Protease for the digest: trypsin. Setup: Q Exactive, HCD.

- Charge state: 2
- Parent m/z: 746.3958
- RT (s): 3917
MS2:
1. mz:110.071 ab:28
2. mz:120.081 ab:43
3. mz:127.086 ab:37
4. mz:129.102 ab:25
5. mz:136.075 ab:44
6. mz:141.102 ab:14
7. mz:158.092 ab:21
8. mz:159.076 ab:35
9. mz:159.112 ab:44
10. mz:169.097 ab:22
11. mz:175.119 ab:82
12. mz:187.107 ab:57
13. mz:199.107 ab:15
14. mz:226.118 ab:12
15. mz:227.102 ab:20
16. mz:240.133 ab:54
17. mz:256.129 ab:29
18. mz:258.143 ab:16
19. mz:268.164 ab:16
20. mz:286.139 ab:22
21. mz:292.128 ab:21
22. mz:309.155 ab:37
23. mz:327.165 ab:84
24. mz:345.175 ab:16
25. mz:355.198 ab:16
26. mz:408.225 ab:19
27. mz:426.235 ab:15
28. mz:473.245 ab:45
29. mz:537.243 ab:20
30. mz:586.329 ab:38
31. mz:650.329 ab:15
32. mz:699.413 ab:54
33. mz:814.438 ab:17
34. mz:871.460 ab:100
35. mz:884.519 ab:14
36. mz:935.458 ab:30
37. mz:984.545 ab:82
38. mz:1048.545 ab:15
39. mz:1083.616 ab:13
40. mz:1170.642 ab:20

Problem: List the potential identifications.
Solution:
* ASVSVLGDILGSAM(+15.99)R 99%

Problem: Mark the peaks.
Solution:
158.09: y1-NH3
159.08: b2
175.12: y1
240.13: b3-H2O
258.14: b3
286.14: internal LGD
327.17: b4-H2O
345.18: b4
426.24: b5-H2O
473.25: y5-CH4SO
537.24: y5
586.33: y6-CH4SO
650.33: y6
699.41: y7-CH4SO
814.44: y8-CH4SO
871.46: y9-CH4SO
935.46: y9
984.55: y10-CH4SO
1048.55: y10
1083.62: y11-CH4SO
1170.64: b13